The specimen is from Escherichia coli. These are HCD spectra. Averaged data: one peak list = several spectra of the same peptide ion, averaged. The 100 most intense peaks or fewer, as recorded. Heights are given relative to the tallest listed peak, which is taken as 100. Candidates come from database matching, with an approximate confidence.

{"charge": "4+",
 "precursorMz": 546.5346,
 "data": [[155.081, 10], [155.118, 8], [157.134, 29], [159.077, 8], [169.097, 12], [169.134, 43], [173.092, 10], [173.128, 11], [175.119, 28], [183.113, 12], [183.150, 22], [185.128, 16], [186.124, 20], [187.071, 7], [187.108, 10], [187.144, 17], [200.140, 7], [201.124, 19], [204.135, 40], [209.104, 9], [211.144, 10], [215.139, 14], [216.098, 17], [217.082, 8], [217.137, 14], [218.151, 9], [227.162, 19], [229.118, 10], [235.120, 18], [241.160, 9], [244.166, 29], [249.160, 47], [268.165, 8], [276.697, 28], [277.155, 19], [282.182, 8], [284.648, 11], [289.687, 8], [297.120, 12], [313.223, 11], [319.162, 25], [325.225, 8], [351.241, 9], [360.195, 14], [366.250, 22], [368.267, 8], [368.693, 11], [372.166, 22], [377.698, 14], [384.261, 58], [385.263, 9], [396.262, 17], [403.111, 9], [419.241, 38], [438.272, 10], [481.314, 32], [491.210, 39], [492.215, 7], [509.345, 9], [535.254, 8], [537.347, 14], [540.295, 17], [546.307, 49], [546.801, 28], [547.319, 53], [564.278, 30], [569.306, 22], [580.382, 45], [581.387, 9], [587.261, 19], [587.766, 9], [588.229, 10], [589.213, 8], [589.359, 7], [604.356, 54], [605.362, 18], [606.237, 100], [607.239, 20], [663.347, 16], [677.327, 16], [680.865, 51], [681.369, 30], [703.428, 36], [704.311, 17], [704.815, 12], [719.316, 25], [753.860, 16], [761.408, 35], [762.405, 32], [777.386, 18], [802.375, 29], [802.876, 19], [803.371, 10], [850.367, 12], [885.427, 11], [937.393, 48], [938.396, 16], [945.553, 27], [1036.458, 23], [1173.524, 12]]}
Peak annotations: 204.14 y2, 319.16 y3, 491.21 y5, 606.24 y6, 719.32 y7, 850.37 y8, 937.39 y9, 1036.46 y10, 1173.52 y11, 587.26 y11++, 704.31 y13++, 802.38 y15++, 535.25 y15+++, 185.13 b2, 313.22 b3, 384.26 b4, 481.31 b5, 241.16 b5++, 580.38 b6, 186.12 y2-H2O, 187.11 y2-NH3, 588.23 y6-H2O, 589.21 y6-NH3, 366.25 b4-H2O, 282.18 b6-NH3++, 157.13 a2, 268.17 internal APV, 360.20 internal PVY, 372.17 internal YAH, 396.26 internal KAPV, 403.11 internal N(+0.98)GDD, 385.26 b4 M+1, 492.22 y5 M+1, 581.39 b6 M+1, 587.77 y11++ M+1, 607.24 y6 M+1, 704.82 y13++ M+1, 802.88 y15++ M+1, 803.37 y15++ M+2, 938.40 y9 M+1
Candidates, best first:
1. ALKAPVPVYAHVSMIN(+0.98)GDDGK [0.99]
Mods: deamidation on N16
Calculated mass: 2182.1092 Da
Matched intensity: 42%
Protein match: Glutamate--tRNA ligase (gltX, P04805)
Residues: 216-236
Species: Escherichia coli
Residues the ladder does not order: A1-L2, P7-V8, Y9-A10, G17-D18, G20-K21